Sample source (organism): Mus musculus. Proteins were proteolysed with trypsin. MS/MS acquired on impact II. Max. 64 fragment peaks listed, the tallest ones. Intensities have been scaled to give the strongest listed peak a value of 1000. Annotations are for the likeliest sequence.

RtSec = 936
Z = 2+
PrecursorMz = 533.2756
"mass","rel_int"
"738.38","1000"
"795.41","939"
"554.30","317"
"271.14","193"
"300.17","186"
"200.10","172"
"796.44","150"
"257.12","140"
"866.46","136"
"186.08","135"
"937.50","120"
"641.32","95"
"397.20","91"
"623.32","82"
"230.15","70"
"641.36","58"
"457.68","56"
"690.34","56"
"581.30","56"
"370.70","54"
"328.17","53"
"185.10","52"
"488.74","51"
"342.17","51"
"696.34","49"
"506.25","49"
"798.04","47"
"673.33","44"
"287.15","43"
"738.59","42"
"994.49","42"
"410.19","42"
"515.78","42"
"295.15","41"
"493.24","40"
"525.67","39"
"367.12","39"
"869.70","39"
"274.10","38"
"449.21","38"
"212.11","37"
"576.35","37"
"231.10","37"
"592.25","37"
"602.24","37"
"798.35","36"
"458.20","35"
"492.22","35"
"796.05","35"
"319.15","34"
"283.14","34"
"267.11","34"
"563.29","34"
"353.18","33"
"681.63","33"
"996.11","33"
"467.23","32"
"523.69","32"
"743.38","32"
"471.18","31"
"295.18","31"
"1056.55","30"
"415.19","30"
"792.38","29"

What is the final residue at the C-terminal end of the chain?
Residue: arginine (R).

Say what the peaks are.
y6 = 554.30, y8 = 738.38, y9 = 795.41, y10 = 866.46, y11 = 937.50, y12 = 994.49, b3 = 200.10, b4 = 271.14, b5 = 328.17, y7-H2O = 623.32, y12-H2O++ = 488.74, a5 = 300.17, internal GAAG = 257.12, internal PSGPAG = 467.23

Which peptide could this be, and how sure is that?
- AGAAGPSGPAGPR, firm